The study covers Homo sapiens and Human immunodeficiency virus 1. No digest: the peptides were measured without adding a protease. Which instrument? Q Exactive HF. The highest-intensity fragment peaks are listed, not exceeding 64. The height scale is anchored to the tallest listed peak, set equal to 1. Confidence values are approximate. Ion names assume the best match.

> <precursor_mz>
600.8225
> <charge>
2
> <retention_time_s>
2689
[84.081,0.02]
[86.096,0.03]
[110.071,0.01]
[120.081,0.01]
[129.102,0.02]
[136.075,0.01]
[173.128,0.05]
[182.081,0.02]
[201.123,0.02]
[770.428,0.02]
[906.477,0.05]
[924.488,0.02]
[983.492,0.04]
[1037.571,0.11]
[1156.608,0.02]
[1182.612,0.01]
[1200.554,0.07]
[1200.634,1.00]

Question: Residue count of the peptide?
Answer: Its length is 9 residues.

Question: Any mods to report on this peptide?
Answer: The answer is no.

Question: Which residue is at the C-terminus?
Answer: Tyrosine [Y].

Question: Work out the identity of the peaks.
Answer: {"y1 +Y": 182.081, "y5": 770.428, "b2 +SI": 201.123, "b7": 906.477, "y7-NH3": 983.492, "a2": 173.128, "prec": 1200.634, "immonium L/I": 86.096, "immonium Y": 136.075}

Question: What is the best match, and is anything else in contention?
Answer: SITERYRIY - 0.99

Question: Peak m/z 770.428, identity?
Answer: m/z 770.428, ion y5, the last 5 residues (RYRIY), charge 1+.

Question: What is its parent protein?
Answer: Interferon-induced protein 44-like (IFI44L, Q53G44, Homo sapiens), residues 237 to 245.

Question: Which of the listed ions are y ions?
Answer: y1 and y5.